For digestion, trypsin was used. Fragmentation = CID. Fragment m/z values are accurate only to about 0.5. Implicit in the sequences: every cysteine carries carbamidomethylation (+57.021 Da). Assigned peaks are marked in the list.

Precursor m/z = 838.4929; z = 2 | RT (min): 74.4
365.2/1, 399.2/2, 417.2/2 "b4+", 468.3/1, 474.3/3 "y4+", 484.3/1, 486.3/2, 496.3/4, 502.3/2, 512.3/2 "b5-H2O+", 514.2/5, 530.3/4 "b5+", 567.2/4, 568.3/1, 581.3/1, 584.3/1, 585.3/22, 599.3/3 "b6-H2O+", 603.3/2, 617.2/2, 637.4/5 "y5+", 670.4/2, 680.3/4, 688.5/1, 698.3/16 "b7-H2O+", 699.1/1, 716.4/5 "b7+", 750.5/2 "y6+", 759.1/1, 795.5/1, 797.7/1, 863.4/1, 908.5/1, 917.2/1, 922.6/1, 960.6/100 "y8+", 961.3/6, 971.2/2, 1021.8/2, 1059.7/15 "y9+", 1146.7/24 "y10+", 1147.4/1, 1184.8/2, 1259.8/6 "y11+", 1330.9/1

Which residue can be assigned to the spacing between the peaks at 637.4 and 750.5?
Between the peaks lies a gap of 113.1, matching leucine or isoleucine (L/I), for which the residue mass is 113.1.

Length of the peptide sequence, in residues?
Length: 15 residues.

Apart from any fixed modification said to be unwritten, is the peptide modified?
No, there is none to report.

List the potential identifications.
LTMALSVPLLYSLVR 99%

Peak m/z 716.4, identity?
Identity of m/z 716.4: b7+ - the first 7 residues (LTMALSV), charge 1+.